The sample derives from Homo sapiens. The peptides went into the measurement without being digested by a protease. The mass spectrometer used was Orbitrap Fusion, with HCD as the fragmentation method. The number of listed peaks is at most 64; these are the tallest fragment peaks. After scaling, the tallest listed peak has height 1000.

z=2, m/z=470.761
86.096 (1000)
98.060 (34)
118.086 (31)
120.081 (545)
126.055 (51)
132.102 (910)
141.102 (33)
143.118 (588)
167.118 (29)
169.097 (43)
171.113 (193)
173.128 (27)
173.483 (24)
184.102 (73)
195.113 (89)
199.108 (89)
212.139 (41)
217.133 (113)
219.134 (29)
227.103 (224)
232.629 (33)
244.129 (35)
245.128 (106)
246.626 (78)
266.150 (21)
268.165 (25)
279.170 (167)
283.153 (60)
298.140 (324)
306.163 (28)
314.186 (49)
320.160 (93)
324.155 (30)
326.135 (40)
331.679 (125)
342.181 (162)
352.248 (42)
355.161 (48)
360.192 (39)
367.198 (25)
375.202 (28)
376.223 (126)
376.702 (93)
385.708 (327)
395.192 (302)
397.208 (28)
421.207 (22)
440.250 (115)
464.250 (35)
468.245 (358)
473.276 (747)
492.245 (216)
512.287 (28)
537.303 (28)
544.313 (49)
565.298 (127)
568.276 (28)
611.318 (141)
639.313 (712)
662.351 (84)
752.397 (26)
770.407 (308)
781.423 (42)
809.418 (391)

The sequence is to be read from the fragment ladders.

The precursor at m/z 470.761, charge 2+, has a neutral mass of 939.507 Da.

From the C-terminus, the y series, with water plus one proton (19.018) as its origin:
y1 132.102: +113.084 = L/I
y2 279.170: +147.068 = F
y3 376.223: +97.053 = P
y4 473.276: +97.053 = P
y5 544.313: +71.037 = A
y7 770.407: +226.094 = possibly E + P
Final y -> MH+: 170.11 = possibly A + V, or G + L/I

b-ion ladder, read starting at the N-terminus, from a single proton (1.007):
b2 171.113: +170.106 = possibly A + V, or G + L/I
b3 268.165: +97.052 = P
b4 397.208: +129.043 = E
b5 468.245: +71.037 = A
b6 565.298: +97.053 = P
b7 662.351: +97.053 = P
b8 809.418: +147.067 = F
Delta (MH+ - H2O - last b): 113.09 = L/I

Partial sequence: [gap 170.106]PEAPPFL. I and L are not distinguished.

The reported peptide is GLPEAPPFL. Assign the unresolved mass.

GL accounts for the 170.106 gap (calc. 170.106).
The peptide's calculated mass is 939.507 Da.

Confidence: high, 99%
Peak labels: immonium L/I (86.096); immonium F (120.081); y1+ (132.102); AP-CO internal (141.102); a2+ (143.118); PP-CO internal (167.118); AP internal (169.097); b2+ (171.113); PP internal (195.113); PE-CO internal (199.108); PF-CO internal (217.133); PE internal (227.103); PF internal (245.128); APP internal (266.150); b3+ (268.165); y2+ (279.170); PEA internal (298.140); PPF internal (342.181); y3+ (376.223); PEAP internal (395.192); b4+ (397.208); a5+ (440.250); b5+ (468.245); y4+ (473.276); PEAPP internal (492.245); a6+ (537.303); y5+ (544.313); b6+ (565.298); PEAPPF internal (639.313); b7+ (662.351); y7-H2O+ (752.397); y7+ (770.407); a8+ (781.423); b8+ (809.418)